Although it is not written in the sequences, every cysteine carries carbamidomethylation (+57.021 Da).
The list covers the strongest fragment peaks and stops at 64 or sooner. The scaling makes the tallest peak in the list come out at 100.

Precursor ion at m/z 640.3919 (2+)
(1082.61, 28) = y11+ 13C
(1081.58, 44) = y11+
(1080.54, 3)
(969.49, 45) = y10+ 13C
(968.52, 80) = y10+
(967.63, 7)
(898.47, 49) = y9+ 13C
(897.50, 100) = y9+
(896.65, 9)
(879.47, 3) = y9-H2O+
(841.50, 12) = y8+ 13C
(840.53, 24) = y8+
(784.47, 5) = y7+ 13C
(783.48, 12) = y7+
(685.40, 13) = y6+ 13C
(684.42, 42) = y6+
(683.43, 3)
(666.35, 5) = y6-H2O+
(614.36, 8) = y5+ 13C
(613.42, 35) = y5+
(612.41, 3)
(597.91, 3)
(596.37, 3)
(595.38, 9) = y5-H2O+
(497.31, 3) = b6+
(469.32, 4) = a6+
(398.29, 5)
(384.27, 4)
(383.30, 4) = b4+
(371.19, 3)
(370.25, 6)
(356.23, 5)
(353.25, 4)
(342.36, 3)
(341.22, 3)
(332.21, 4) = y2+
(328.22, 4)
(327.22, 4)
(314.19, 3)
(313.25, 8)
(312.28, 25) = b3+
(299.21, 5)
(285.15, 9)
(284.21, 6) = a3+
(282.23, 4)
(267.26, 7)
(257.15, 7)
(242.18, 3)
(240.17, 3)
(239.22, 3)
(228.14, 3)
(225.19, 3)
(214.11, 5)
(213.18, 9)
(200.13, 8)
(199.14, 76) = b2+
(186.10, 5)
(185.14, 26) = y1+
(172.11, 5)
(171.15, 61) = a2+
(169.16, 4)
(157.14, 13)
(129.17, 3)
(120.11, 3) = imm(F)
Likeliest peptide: VVLAGGVAPALFR(+10) (prob. 0.99)
Elemental formula: C54[13C]6H100N12[15N]4O14; Calculated mass: 1278.7688 Da; Intensity explained: 80%; Backbone bonds with an ion: 9 of 12; Protein: Fermitin family homolog 3 (FERMT3, Q86UX7); Location: 167-179; Organism: Homo sapiens

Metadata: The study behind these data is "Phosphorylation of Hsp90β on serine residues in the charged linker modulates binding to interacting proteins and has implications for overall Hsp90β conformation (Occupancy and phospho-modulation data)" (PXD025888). The analysed material came from Homo sapiens. For these measurements the instrument was Orbitrap Fusion. Low-resolution MS/MS; allow 0.5 m/z on fragment masses.